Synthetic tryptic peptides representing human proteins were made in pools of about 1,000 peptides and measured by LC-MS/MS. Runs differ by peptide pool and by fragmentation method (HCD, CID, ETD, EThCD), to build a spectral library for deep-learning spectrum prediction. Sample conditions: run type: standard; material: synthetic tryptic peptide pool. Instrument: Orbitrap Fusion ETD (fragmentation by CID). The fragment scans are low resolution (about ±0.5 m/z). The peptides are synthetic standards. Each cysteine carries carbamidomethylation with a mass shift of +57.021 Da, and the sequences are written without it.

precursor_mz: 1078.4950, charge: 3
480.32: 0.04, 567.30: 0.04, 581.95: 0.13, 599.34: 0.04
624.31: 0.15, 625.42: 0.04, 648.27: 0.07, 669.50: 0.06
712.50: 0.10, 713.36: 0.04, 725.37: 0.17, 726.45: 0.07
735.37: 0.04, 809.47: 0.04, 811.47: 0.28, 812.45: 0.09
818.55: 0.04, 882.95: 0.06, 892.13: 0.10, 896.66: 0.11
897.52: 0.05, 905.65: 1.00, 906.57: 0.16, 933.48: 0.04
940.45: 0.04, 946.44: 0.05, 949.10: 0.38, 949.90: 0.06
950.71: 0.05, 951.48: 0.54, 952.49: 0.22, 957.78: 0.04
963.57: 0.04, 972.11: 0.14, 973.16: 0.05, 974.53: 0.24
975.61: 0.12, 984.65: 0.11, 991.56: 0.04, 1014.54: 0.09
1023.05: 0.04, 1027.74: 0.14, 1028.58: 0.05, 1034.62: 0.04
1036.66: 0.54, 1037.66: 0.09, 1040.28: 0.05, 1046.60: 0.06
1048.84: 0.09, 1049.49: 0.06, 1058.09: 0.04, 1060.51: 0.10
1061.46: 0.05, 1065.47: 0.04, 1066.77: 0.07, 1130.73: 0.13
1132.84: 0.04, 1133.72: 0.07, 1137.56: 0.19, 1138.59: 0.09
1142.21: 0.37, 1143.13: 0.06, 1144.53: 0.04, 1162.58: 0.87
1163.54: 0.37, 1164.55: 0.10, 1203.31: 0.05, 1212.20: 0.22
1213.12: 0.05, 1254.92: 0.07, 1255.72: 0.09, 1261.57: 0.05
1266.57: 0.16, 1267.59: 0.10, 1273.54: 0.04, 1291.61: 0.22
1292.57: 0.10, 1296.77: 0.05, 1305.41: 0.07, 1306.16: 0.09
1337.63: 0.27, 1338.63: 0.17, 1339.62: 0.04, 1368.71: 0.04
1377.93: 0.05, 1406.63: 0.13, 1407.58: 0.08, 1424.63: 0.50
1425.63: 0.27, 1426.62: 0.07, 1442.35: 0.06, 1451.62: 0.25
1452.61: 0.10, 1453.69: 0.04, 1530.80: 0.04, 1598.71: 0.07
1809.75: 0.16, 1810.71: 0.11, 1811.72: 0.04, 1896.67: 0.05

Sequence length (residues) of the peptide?
It contains 28 residues.

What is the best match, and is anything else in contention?
PTERDLVYYEASPNFCEPNPETGSFGTR
Reliability: 0.90

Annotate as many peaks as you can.
480.32,y4
567.30,y5
581.95,y11(2+)
599.34,b5
624.31,y6
625.42,y6 13C
669.50,b11(2+)
712.50,b6
713.36,b6 13C
725.37,y7
811.47,b7
812.45,b7 13C
818.55,b14(2+)
882.95,b15-H2O(2+)
892.13,b15(2+)
905.65,y16(2+)
933.48,y9-H2O
949.10,y17(2+)
951.48,y9
952.49,y9 13C
972.11,b16(2+)
974.53,b8
975.61,b8 13C
984.65,y18(2+)
1036.66,b17(2+)
1048.84,y19(2+)
1065.47,y10
1130.73,y20(2+)
1137.56,b9
1138.59,b9 13C
1142.21,b19(2+)
1144.53,y11-H2O
1162.58,y11
1163.54,y11 13C
1212.20,y21(2+)
1261.57,y22(2+)
1266.57,b10
1267.59,b10 13C
1273.54,y12-H2O
1291.61,y12
1292.57,y12 13C
1337.63,b11
1338.63,b11 13C
1406.63,b12-H2O
1424.63,b12
1425.63,b12 13C
1451.62,y13
1452.61,y13 13C
1598.71,y14
1809.75,y16
1810.71,y16 13C

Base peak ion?
The ion observed at m/z 905.65 is y16(2+). It represents the last 16 residues (PNFCEPNPETGSFGTR), charge 2+.

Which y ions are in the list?
y4, y5, y6, y7, y9, y10, y11, y12, y13, y14, y16, y17, y18, y19, y20, y21 and y22.